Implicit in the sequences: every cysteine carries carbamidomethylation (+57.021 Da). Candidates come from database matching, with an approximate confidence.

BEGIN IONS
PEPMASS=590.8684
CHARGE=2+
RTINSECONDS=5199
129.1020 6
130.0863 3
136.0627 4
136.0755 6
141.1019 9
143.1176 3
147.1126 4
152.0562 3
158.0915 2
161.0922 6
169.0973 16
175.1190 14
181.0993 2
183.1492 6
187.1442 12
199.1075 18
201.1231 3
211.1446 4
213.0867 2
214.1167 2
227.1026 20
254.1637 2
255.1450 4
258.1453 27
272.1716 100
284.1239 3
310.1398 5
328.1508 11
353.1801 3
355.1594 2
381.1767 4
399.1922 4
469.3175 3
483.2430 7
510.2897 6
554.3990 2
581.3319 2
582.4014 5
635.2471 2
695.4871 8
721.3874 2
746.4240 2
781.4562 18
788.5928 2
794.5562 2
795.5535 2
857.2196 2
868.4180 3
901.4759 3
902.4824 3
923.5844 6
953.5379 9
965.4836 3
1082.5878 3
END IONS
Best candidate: KVAAVLLVEPAA (firm, 99%)
Mods: none | Formula: C55H97N13O15 | Monoisotopic mass: 1179.7227 Da | Mass error: -0.4 ppm | Backbone bonds with an ion: 6 of 11 | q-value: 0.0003 | Protein match: Xcc1710-like domain-containing protein (Rmet_1968, Q1LLX9) | Protein's organism: Cupriavidus metallidurans | Order taken from the database: K1-V5
Ion assignments: y(2) = 161.0922, b(2)-NH3 = 211.1446, y(3) = 258.1453, b(5) = 469.3175, y(6)-H2O = 581.3319, b(6) = 582.4014, b(7) = 695.4871, b(8) = 794.5562, b(8) isotope = 795.5535

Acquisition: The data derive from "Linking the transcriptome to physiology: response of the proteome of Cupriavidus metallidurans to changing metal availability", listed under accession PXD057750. This one is from Cupriavidus metallidurans CH34. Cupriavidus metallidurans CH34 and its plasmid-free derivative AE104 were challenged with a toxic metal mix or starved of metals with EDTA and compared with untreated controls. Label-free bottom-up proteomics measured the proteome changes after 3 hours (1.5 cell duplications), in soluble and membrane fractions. Conditions of this sample: medium: Tris-buffered mineral salt medium with sodium gluconate. The protease here was trypsin. The peptide ions were fragmented by HCD; the mass spectrometer was Orbitrap Exploris 480.